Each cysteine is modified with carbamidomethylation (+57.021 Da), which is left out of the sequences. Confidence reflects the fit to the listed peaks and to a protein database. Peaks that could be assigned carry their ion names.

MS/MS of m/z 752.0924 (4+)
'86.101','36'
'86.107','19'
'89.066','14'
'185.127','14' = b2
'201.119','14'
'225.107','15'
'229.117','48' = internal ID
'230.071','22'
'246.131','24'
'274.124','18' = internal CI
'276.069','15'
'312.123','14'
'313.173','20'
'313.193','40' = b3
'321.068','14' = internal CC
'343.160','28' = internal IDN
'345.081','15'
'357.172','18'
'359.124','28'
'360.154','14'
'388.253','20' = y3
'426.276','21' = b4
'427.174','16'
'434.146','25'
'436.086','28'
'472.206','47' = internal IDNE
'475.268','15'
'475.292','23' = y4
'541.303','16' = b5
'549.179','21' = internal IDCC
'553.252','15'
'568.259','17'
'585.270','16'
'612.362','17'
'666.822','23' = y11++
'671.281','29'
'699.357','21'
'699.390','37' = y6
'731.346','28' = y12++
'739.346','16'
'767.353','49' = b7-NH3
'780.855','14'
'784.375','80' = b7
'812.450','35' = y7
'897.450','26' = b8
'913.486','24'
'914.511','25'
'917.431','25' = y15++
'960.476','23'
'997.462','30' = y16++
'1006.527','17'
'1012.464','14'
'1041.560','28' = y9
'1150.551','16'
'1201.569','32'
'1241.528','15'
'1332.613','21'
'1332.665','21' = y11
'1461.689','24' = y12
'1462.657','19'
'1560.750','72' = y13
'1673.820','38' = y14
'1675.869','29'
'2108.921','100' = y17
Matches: {"IAQIDNEIDCCIVEMCQTLSHSLQK": "high"}
Mods: only the fixed ones; Calculated monoisotopic mass: 3004.3762 Da; Precursor error: -11.9 ppm; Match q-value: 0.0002; From protein: Endonuclease MutS2 (mutS2, A0A7K1P1X1); Organism: Helicobacter pylori; Precursor neutral mass: 3004.340 Da; Residues whose order the peaks leave open: I1-A2, N6-E7, M15-C16, Q17-T18, S20-H21, L23-K25

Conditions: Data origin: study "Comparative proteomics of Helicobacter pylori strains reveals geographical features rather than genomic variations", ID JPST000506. Conditions of this sample: organism: Helicobacter pylori. Proteins were cut into peptides with trypsin.